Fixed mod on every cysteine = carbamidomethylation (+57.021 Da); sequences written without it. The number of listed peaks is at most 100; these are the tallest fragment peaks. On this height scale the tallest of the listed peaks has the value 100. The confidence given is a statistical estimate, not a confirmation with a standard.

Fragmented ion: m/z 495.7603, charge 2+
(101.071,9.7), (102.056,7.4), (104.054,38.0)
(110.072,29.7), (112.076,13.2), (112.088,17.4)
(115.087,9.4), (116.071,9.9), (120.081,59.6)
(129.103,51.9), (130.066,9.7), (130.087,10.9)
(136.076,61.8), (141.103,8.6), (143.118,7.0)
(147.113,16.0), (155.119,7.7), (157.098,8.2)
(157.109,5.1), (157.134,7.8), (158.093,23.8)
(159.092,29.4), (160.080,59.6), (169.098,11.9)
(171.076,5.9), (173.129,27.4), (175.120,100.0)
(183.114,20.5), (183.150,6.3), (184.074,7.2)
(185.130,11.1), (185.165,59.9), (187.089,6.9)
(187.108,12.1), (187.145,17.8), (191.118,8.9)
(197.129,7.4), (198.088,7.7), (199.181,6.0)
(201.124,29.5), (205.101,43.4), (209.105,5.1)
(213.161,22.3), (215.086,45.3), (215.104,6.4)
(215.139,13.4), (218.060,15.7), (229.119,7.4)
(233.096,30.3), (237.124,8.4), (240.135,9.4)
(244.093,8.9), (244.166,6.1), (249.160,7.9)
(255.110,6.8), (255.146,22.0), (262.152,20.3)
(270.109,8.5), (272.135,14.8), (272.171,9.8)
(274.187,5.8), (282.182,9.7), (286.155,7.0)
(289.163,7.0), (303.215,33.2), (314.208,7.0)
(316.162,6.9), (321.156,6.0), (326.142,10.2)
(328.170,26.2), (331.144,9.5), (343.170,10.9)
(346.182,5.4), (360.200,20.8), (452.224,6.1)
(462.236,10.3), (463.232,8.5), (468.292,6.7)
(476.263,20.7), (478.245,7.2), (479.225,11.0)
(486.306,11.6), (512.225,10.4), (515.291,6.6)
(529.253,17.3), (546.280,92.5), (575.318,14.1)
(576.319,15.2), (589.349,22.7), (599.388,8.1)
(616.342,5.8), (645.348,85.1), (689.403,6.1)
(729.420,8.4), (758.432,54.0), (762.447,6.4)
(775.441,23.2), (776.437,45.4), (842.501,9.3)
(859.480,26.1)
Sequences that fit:
  MTIVWANR | 99%
Calculated monoisotopic mass: 989.5117 Da
Backbone bonds with an ion: 7 of 7
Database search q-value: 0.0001
Taxon: Neurospora crassa
Residues whose order the peaks leave open: none
Ion assignments:
imm(M) 104.05
imm(R-NH3) 112.09
y1-H2O 157.11
y1-NH3 158.09
imm(W) 159.09
y1 175.12
a2 205.10
b2-H2O 215.09
b2 233.10
y2-NH3 272.14
y2 289.16
TIV internal 314.21
b3-H2O 328.17
y3-NH3 343.17
b3 346.18
y3 360.20
y4-NH3 529.25
y4 546.28
y5 645.35
y6 758.43
y7 859.48

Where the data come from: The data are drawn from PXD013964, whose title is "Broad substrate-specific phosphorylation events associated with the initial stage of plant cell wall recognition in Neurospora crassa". Derived from Neurospora crassa. The sample: strain: FGSC 2489; genotype: wild type; medium: Vogel's salts, pre-grown on 2% sucrose; treatment: D-xylose; dose: 2 mM; time: 2 minute. Enzyme used for proteolysis: trypsin. Source instrument: Q Exactive.